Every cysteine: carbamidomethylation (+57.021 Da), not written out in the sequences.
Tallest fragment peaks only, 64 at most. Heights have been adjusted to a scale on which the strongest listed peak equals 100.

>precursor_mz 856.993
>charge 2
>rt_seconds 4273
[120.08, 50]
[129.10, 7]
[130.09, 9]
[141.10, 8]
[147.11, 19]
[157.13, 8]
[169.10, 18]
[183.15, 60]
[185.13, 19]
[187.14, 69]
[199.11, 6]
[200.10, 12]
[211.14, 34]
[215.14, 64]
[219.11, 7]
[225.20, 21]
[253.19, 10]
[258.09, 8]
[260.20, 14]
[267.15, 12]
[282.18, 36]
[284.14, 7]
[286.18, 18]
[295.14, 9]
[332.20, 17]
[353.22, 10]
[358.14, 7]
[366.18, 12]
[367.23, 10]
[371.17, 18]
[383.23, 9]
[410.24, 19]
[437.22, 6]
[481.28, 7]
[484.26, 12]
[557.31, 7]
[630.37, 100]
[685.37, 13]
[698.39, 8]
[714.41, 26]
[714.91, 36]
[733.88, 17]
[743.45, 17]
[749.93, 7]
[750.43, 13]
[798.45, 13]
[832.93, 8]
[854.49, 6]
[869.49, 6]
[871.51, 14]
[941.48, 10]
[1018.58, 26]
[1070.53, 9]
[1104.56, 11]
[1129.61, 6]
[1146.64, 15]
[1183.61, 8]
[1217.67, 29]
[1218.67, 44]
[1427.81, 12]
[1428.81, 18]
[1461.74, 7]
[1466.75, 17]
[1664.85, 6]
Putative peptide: TIAPIAQFQIPCLIK - 99%
Chemical formula: C80H133N19O20S
Bond coverage: 11 of 14
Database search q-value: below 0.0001
Source protein: Bifunctional aspartokinase/homoserine dehydrogenase (thrA, A0A6L9JP66)
Residues: 269-283
Protein's organism: Photorhabdus laumondii
Stretches of unproven order: T1-I2, P11-L13
Fragment matches:
y1 147.11
y2 260.20
y5 630.37
y6 743.45
y7 871.51
y8 1018.58
y9 1146.64
y10 1217.67
y12 1427.81
y12²⁺ 714.41
y13²⁺ 749.93
b2 215.14
b3 286.18
b4 383.23
y1-H2O 129.10
y1-NH3 130.09
y7-NH3 854.49
y9-NH3 1129.61
a2 187.14
internal-AP-CO 141.10
internal-IA-CO 157.13
internal-AP 169.10
internal-PI-CO 183.15
internal-IA 185.13
internal-AQ 200.10
internal-PI 211.14
internal-PC 258.09
internal-IAP 282.18
internal-APIA 353.22
internal-IPC 371.17
internal-PIAQ 410.24
internal-IPCL 484.26
internal-PIAQF 557.31
internal-PIAQFQ 685.37
F immonium 120.08
y12²⁺ M+1 714.91
y13²⁺ M+1 750.43
y12 M+1 1428.81

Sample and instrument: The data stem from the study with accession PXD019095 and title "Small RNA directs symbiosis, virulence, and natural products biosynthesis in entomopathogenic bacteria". The sample was obtained from Photorhabdus laumondii. Digestion of the proteins employed trypsin. Instrument used: Q Exactive.